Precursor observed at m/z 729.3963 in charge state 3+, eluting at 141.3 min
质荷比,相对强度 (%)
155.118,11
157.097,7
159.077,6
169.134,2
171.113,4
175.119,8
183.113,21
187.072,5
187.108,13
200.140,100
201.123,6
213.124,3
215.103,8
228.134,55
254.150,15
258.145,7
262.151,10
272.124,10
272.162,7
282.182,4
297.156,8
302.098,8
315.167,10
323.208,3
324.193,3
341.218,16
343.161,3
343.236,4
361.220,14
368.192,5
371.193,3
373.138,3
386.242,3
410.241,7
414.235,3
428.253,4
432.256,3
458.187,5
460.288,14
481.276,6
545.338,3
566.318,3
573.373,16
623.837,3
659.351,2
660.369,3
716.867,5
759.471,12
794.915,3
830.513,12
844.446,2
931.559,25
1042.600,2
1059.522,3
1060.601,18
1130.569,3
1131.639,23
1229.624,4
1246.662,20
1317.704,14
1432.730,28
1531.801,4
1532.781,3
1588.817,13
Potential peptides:
1. NILSAVGVDADAETAK(+58.01)LVVSR	75%
Ions assigned:
157.097  internal VG
159.077  internal SA
171.113  internal AV
175.119  y1
183.113  internal LS-H2O
187.072  internal DA
187.108  internal VS
200.140  a2
201.123  internal LS
215.103  internal VD
228.134  b2
254.150  internal LSA-H2O
258.145  internal AK(+58.01)
262.151  y2
272.124  internal GVD
272.162  internal LSA
302.098  internal DAD
315.167  internal SAVG
323.208  b3-H2O
324.193  b3-NH3
341.218  b3
343.161  internal GVDA
361.220  y3
371.193  internal VGVD
373.138  internal DADA
410.241  b4-H2O
428.253  b4
460.288  y4
481.276  b5-H2O
566.318  y10^2
573.373  y5
623.837  y11^2
659.351  y12^2
716.867  y13^2
759.471  y6
794.915  y15^2
830.513  y7
844.446  y16^2
931.559  y8
1042.600  y9-H2O
1060.601  y9
1131.639  y10
1246.662  y11
1317.704  y12
1432.730  y13
1531.801  y14
1588.817  y15

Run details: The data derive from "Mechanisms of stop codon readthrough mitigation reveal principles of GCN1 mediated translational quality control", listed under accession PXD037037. The study covers Caenorhabditis elegans and Homo sapiens. enzyme=trypsin. The mass spectrometer used was Q Exactive HF, with HCD as the fragmentation method.